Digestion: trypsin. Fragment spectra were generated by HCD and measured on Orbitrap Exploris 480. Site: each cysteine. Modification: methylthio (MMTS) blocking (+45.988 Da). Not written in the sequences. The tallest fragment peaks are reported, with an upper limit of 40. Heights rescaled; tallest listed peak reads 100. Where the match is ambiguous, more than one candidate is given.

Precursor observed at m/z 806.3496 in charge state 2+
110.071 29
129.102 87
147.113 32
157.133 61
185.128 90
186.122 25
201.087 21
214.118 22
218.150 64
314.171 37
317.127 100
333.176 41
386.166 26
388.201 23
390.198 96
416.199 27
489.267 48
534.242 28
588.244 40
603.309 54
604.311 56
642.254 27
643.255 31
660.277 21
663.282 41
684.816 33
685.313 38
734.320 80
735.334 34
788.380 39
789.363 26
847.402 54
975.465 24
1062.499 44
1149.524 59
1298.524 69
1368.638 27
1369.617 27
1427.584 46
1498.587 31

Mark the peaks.
185.128 b2 | 129.102 y1-H2O | 734.320 y6 | 1298.524 y11 | 157.133 a2 | 1149.524 y10 | 847.402 y7 | 1427.584 y12 | 1062.499 y9 | 663.282 y5 | 314.171 b3 | 147.113 y1 | 1498.587 y13 | 534.242 y4 | 975.465 y8

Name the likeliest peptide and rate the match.
IAECSSQLAEEEEK (99%)